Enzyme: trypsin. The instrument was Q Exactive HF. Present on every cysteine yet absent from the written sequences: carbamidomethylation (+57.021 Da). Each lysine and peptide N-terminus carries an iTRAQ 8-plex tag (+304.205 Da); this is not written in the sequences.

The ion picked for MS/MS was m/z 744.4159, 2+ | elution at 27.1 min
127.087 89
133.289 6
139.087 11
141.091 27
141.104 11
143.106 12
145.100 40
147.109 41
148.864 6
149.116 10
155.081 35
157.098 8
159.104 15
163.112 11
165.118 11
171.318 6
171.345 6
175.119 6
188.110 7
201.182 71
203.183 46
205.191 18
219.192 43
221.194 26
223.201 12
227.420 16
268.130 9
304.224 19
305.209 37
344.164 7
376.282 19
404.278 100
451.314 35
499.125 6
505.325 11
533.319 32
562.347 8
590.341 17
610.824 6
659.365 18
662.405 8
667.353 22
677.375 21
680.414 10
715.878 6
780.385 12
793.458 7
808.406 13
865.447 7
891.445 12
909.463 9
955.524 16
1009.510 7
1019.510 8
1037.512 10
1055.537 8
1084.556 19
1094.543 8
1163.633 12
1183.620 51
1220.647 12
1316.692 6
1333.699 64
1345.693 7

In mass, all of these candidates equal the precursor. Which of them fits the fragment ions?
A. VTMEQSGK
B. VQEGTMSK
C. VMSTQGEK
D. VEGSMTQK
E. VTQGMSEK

D

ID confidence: almost certain, 99%
Fragment annotation: {"whole tag": 305.209, "a1+": 376.282, "b1+": 404.278, "y1+": 451.314, "a2+": 505.325, "b2+": 533.319, "a3+": 562.347, "b3+": 590.341, "b4-H2O+": 659.365, "y3-H2O+": 662.405, "b4+": 677.375, "y3+": 680.414, "y4-H2O+": 793.458, "b5+": 808.406, "b6-H2O+": 891.445, "b6+": 909.463, "y6+": 955.524, "b7-H2O+": 1019.510, "b7+": 1037.512, "y7+": 1084.556}